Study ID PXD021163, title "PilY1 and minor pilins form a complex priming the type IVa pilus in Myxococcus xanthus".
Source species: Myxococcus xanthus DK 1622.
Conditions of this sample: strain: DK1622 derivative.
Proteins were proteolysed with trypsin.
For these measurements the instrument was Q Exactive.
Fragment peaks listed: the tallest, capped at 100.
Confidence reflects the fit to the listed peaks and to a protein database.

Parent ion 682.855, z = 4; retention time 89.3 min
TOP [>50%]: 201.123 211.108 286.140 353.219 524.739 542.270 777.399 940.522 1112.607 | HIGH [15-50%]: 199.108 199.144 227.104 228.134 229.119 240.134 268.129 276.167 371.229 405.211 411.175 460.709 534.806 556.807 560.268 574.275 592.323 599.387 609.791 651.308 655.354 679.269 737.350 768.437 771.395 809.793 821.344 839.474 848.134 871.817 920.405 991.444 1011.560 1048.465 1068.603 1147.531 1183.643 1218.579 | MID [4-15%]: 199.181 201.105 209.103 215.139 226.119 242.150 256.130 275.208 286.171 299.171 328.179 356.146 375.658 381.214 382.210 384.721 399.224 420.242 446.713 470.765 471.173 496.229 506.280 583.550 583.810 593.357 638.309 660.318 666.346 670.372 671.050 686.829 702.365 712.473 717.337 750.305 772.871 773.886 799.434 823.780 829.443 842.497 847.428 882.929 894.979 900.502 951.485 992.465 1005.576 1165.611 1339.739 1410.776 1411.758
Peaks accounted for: 276.17: y(2)+ +TR | 405.21: y(3)+ +E | 542.27: y(4)+ +H | 655.35: y(5)+ +L | 328.18: y(5)++ | 768.44: y(6)+ +L | 384.72: y(6)++ | 839.47: y(7)+ +A | 420.24: y(7)++ | 940.52: y(8)+ +T | 470.77: y(8)++ | 1011.56: y(9)+ +A | 506.28: y(9)++ | 1112.61: y(10)+ +T | 556.81: y(10)++ | 1183.64: y(11)+ +A | 592.32: y(11)++ | 1339.74: y(13)+ +GV | 670.37: y(13)++ | 1410.78: y(14)+ +A | 777.40: y(23)+++ | 229.12: b(2)+ +EV | 286.14: b(3)+ +G | 399.22: b(4)+ +I | 583.81: y(11)-NH3++ | 211.11: b(2)-H2O+ | 268.13: b(3)-H2O+ | 381.21: b(4)-H2O+ | 201.12: a(2)+ | 371.23: a(4)+ | 199.11: int. PE-CO | 209.10: int. AH | 227.10: int. PE | 228.13: int. VAG | 242.15: int. AAV | 299.17: int. AVAG | 356.15: int. PEE | 471.17: int. PEED | 679.27: int. PEEDAH
Best candidate: EVGIPEEDAHAAVAGVATATALLHETR 0.99
PTMs: none | Backbone bonds with an ion: 15 of 26 | Source protein: DUSAM domain-containing protein (MXAN_1118, Q1DD95) | Residues: 39-65 | Organism: Myxococcus xanthus | Precursor neutral mass: 2727.391 Da | Order not fixed by the main ion series: E1-V2, P5-V13, G15-V16, T26-R27